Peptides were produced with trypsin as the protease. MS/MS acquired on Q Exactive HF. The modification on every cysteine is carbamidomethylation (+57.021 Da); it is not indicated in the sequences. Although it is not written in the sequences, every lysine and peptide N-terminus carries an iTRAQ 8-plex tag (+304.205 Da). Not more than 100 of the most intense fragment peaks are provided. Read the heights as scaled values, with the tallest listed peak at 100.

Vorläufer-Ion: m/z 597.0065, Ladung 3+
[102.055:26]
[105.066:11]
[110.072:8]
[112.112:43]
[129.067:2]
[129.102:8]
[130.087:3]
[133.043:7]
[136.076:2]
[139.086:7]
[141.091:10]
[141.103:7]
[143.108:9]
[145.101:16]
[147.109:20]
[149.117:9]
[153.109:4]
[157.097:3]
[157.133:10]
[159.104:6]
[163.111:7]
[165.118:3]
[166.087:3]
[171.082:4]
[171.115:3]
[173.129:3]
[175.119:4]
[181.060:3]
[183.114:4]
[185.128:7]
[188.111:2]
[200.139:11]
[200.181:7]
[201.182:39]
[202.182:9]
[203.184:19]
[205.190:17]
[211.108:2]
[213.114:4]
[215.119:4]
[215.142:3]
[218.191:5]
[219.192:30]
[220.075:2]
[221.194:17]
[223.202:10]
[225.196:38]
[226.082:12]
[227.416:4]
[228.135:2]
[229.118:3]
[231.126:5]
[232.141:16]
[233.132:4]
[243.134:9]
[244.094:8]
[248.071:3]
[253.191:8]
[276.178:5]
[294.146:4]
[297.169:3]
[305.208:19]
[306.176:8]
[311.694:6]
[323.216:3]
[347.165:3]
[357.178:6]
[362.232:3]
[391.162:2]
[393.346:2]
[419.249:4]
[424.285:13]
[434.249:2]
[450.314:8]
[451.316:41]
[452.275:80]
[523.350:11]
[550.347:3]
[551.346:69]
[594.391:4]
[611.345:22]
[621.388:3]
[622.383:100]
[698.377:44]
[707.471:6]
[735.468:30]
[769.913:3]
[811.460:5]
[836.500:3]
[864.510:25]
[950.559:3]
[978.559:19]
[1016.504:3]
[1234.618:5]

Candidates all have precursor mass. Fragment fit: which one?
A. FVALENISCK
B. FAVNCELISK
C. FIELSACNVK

A - FVALENISCK. b and y ions matched to peaks: 11 for A, 3 for B and 2 for C.

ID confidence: very strong
Fragment annotation: 451.316 (y1); 611.345 (y2); 306.176 (y2^2); 698.377 (y3); 811.460 (y4); 452.275 (b1); 551.346 (b2); 622.383 (b3); 735.468 (b4); 864.510 (b5); 978.559 (b6); 424.285 (a1); 523.350 (a2); 594.391 (a3); 707.471 (a4); 950.559 (a6); 157.133 (internal AL-CO); 185.128 (internal AL); 200.139 (internal NI-CO); 220.075 (internal SC-CO); 228.135 (internal NI); 243.134 (internal LE); 248.071 (internal SC); 102.055 (imm(E)); 133.043 (imm(C(cam)))